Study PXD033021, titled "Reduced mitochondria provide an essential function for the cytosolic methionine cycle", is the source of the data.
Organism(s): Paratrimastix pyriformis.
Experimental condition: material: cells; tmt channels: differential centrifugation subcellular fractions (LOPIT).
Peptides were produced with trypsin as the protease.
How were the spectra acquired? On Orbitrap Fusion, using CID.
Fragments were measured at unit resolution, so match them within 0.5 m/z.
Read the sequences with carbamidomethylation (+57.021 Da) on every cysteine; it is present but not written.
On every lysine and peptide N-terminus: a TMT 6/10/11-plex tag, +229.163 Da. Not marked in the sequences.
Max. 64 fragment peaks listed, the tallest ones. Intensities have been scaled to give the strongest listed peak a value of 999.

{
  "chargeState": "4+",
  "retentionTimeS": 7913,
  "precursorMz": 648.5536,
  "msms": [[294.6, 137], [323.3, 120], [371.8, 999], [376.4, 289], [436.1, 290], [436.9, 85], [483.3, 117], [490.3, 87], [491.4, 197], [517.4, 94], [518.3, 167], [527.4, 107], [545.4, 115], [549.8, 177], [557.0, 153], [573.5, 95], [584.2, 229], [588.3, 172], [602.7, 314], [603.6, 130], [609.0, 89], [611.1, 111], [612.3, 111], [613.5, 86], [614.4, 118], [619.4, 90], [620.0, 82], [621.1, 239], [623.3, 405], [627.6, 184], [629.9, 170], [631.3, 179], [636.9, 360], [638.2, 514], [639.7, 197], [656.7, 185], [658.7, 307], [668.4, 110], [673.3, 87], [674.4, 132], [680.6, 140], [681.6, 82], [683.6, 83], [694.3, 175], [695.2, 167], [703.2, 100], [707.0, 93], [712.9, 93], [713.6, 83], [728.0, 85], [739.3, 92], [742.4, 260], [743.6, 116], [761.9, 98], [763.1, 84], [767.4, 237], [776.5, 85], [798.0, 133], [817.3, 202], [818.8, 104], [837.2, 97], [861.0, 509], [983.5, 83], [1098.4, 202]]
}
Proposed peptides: {"MCFVSEDFAADMSEPGPDK": "99%"}
PTMs: only the fixed ones; Error: +2.2 ppm; Backbone bonds with an ion: 14 of 18; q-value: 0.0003; Protein's organism: Paratrimastix pyriformis; Observed mass: 2590.185 Da
Matched peaks:
y5(2+) 371.8
y10(2+) 638.2
b13(2+) 861.0
b8(2+) 623.3
y9(2+) 602.7
b9(2+) 658.7
y1 376.4
y5 742.4
b4 767.4
b12(2+) 817.3
b7 1098.4
y2 491.4
b10(2+) 694.3
y3 588.3
y5 isotope 743.6
y8(2+) 545.4
b3 668.4
b6 983.5